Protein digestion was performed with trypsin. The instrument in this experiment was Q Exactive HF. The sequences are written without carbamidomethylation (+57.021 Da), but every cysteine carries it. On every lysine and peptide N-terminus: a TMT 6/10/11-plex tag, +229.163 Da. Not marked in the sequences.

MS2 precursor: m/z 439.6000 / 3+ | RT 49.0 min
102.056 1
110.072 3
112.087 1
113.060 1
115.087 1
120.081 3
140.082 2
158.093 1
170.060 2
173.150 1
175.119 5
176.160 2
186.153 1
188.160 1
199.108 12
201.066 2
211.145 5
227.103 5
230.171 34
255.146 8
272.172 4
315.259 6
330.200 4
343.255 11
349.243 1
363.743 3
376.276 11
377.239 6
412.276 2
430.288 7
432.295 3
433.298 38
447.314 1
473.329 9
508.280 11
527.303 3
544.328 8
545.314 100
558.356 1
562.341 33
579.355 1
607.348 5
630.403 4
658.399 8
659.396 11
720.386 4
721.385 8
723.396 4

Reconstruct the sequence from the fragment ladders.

At charge 3+, a precursor m/z of 439.6000 gives a neutral mass of 1315.778 Da.

Here is the y series, read from the C-terminus and starting from water plus a proton (19.018):
y1 376.276: +357.258 = K(+229.16)
y2 433.298: +57.022 = G
y3 562.341: +129.043 = E
y4 659.396: +97.055 = P
From the last y ion to the whole peptide (MH+): 657.39 = an open gap

b series, reading in from the N-terminus, initial value a proton (1.007):
b1 343.255: +342.248 = L/I with the terminal +229.16
b2 430.288: +87.033 = S
b3 545.314: +115.026 = D
b4 658.399: +113.085 = L/I

Peptide: LSDIPEGK | calculated mass: 1315.775 Da. The masses do not tell L from I, so that choice is not read from the ladders.

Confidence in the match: near certain
Marked peaks: imm(E) (102.056) | internal PE-CO (199.108) | internal IP (211.145) | internal PE (227.103) | cleaved tag (230.171) | a1 (315.259) | y4++ (330.200) | b1 (343.255) | y1 (376.276) | b2-H2O (412.276) | b2 (430.288) | y2 (433.298) | b3-H2O (527.303) | y3-H2O (544.328) | b3 (545.314) | y3 (562.341) | a4 (630.403) | b4 (658.399) | y4 (659.396)